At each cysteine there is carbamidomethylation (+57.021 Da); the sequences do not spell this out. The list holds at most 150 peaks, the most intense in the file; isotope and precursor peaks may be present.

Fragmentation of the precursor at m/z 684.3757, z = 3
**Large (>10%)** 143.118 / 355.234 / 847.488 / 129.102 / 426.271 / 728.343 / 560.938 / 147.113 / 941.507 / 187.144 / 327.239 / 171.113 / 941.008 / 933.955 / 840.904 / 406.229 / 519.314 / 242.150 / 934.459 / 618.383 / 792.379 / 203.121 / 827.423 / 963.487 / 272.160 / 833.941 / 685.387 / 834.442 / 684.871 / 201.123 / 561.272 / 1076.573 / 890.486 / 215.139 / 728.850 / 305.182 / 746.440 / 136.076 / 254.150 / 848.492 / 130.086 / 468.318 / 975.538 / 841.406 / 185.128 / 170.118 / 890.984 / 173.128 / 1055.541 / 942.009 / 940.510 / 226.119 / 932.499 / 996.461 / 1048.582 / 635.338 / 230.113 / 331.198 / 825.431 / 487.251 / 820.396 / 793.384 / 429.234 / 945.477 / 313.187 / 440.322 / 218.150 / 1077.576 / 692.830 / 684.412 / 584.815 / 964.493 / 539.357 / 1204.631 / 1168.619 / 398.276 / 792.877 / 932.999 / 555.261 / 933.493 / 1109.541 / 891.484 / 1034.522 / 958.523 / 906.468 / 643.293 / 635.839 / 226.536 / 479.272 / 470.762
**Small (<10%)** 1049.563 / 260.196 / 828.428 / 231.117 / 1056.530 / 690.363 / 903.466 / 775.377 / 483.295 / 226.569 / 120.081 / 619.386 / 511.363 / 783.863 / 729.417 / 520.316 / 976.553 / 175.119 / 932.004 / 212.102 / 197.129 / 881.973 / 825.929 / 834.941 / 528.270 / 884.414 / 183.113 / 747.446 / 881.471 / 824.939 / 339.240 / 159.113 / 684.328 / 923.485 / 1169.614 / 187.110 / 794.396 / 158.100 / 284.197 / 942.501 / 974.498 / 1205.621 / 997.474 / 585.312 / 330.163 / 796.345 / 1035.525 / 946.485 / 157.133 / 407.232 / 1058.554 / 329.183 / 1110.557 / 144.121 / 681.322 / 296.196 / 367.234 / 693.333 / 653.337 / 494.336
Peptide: GLTIYRDGSLQTQVLTSAK [99%]
Modified residues: none | Theoretical neutral mass: 2050.1059 Da | Share of listed intensity explained: 44% | Bond coverage: 13 of 18 | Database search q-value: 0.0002 | Precursor neutral mass: 2050.105 Da
Peaks accounted for:
y1-H2O: 129.102
y1-NH3: 130.086
imm Y: 136.076
a2: 143.118
a2 isotope: 144.121
y1: 147.113
b2: 171.113
y2-NH3: 201.123
y2: 218.150
b3-H2O: 254.150
b3: 272.160
y3: 305.182
int(SLQ): 329.183
b4-H2O: 367.234
y4: 406.229
y4 isotope: 407.232
y9-H2O 2+: 479.272
y5: 519.314
y5 isotope: 520.316
y6: 618.383
y6 isotope: 619.386
b12 2+: 653.337
y7-NH3: 729.417
y7: 746.440
y7 isotope: 747.446
y15-H2O 2+: 824.939
y15-NH3 2+: 825.431
y15-NH3 2+ isotope: 825.929
y15 2+: 833.941
y15 2+ isotope: 834.442
y15 2+ 2nd isotope: 834.941
y8: 847.488
y8 isotope: 848.492
y16-H2O 2+: 881.471
y16-H2O 2+ isotope: 881.973
y16 2+: 890.486
y16 2+ isotope: 890.984
y16 2+ 2nd isotope: 891.484
y17-H2O 2+: 932.004
y17-NH3 2+: 932.499
y17-NH3 2+ isotope: 932.999
y17-NH3 2+ 2nd isotope: 933.493
y17 2+: 941.008
y17 2+ isotope: 941.507
y17 2+ 2nd isotope: 942.009
b9-H2O: 945.477
b9-H2O isotope: 946.485
y9-NH3: 958.523
b9: 963.487
b9 isotope: 964.493
y9: 975.538
a10: 1048.582
b10-H2O: 1058.554
b10: 1076.573
b10 isotope: 1077.576
b11: 1204.631

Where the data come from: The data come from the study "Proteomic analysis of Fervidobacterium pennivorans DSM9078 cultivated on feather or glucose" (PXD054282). In terms of species, the sample is from Fervidobacterium pennivorans DSM 9078. Recorded for this sample: strain: DSM 9078; genome: CP003260. The proteins were cleaved with trypsin. The data come from Orbitrap Exploris 480.